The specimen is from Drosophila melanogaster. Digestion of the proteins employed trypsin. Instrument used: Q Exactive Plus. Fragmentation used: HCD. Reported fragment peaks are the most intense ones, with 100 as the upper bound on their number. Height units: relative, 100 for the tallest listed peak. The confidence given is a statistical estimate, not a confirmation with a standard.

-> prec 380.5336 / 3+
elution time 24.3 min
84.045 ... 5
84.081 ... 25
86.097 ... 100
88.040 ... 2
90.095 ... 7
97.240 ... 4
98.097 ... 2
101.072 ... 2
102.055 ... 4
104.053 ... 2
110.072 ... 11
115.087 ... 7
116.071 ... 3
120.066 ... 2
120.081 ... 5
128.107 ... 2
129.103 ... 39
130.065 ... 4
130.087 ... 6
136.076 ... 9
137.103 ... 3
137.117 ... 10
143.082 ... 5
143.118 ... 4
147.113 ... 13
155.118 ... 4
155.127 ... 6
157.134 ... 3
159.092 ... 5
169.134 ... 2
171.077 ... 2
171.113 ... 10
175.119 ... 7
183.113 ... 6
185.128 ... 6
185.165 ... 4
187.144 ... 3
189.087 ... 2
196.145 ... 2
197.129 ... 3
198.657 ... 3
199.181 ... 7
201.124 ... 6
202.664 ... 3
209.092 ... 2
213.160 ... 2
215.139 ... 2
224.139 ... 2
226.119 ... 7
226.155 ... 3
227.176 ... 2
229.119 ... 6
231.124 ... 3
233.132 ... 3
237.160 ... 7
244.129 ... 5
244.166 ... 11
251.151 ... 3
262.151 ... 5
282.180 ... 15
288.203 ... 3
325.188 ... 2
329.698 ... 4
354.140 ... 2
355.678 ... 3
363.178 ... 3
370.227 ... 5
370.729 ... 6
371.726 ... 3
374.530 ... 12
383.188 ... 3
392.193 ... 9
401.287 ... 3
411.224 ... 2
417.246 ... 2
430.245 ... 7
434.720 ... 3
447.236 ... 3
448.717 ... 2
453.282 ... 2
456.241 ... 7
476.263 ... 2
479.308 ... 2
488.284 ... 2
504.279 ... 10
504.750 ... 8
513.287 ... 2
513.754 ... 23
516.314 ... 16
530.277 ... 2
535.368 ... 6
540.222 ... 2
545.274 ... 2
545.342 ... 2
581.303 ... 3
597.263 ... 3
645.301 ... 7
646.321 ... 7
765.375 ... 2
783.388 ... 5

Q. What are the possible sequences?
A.
1) LDKHTDWPK [high, 99%]

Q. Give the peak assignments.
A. {"immonium K-NH3": 84.081, "immonium L/I": 86.097, "immonium D": 88.040, "immonium H": 110.072, "y_1-H2O": 129.103, "y_1-NH3": 130.087, "y_1": 147.113, "immonium W": 159.092, "a_2": 201.124, "y_2-H2O": 226.155, "b_2": 229.119, "DK internal": 244.129, "y_2": 244.166, "HTD internal": 354.140, "b_6++": 355.678, "parent-H2O+++": 374.530, "y_6-H2O++": 383.188, "y_6++": 392.193, "y_3": 430.245, "y_7-H2O++": 447.236, "b_7++": 448.717, "y_7++": 456.241, "b_4-H2O": 476.263, "y_8-H2O++": 504.750, "y_8++": 513.754, "HTDW internal": 540.222, "y_4": 545.274, "y_5": 646.321, "y_6-H2O": 765.375}

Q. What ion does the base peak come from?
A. The peak at m/z 86.097 is immonium L/I: the immonium ion of leucine or isoleucine.

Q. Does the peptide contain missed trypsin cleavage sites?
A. The enzyme failed to cut after K3, giving a count of 1.

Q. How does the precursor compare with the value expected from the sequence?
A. Expected m/z 380.5330; deviation +1.6 ppm.

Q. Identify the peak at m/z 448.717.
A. At m/z 448.717: b_7++, corresponding to the first 7 residues (LDKHTDW), charge 2+.